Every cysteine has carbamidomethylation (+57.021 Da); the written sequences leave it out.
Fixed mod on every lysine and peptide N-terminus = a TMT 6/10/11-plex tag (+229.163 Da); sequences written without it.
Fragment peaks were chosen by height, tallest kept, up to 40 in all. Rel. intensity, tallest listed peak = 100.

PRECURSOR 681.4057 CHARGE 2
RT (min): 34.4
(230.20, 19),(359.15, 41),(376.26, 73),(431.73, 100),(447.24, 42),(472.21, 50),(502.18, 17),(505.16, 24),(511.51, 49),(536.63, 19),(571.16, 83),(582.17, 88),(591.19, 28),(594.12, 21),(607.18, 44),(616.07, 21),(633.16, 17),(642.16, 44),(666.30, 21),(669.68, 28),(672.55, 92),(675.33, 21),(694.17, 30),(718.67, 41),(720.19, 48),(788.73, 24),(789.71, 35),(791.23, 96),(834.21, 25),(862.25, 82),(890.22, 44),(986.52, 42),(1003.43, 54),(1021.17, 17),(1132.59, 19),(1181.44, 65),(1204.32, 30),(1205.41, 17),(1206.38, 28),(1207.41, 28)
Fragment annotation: 376.26 = y1 | 505.16 = y2 | 633.16 = y3 | 720.19 = y4 | 791.23 = y5 | 890.22 = y6 | 1003.43 = y7 | 502.18 = y7^2 | 359.15 = b1 | 472.21 = b2 | 571.16 = b3 | 642.16 = b4 | 986.52 = b7 | 616.07 = y3-17 | 672.55 = precursor-18^2
Candidate sequences:
- ELVASQEK - very strong
Modifications: only the fixed ones
Calculated monoisotopic mass: 1360.7968 Da
Error: +0.1 ppm
Matched intensity: 45%
Bond coverage: 7 of 7
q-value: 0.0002
Source protein: Neuron navigator 3 (Nav3, Q80TN7)
Location: 1580-1587

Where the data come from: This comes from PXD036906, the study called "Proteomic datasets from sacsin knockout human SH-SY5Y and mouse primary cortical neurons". This sample is of Mus musculus origin. The protease here was trypsin. The peptide ions were fragmented by CID. The fragment scans are low resolution (about ±0.5 m/z).